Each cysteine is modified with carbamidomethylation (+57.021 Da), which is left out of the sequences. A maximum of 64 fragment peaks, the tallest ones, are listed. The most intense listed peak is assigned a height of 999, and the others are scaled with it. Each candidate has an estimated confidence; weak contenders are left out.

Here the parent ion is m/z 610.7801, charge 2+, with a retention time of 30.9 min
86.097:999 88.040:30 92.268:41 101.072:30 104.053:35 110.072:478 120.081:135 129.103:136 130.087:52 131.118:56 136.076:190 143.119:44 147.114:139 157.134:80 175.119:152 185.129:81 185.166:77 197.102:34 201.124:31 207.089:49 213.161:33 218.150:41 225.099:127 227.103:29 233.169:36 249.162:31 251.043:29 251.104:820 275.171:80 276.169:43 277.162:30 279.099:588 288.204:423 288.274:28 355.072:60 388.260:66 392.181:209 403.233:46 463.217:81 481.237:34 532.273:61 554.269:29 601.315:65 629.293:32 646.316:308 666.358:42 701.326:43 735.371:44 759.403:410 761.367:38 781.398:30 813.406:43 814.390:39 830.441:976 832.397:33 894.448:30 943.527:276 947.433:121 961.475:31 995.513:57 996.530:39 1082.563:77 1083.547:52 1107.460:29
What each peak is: 86.097 imm. L/I, 136.076 imm. Y, 175.119 y1, 120.081 imm. F, 947.433 y7, 761.367 y5, 1107.460 y8
Peptide call: LCGEFEYFR
How sure: very likely
Chemical formula: C56H77N13O16S
Precursor mass error: +10.2 ppm
Backbone bonds with an ion: 4 of 8
Protein match: V-type proton ATPase subunit d 2 (ATP6V0D2, Q8N8Y2)
Position in protein: 78-86
Taxon: Homo sapiens
Measured neutral mass: 1219.546 Da
Probably mixed in: DYIALNEDLR (2+, m/z 611.32): 279.099 b2, 288.204 y2, 392.181 b3, 463.217 b4, 532.273 y4, 646.316 y5, 759.403 y6, 830.441 y7, 943.527 y8

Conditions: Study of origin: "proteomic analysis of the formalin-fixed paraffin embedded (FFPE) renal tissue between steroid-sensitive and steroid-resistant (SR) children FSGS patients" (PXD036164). Species: Homo sapiens. Sample conditions: material: kidney biopsy, formalin-fixed paraffin-embedded; clinical group: focal segmental glomerulosclerosis (children). The digest was prepared with trypsin. Setup: Q Exactive HF, HCD.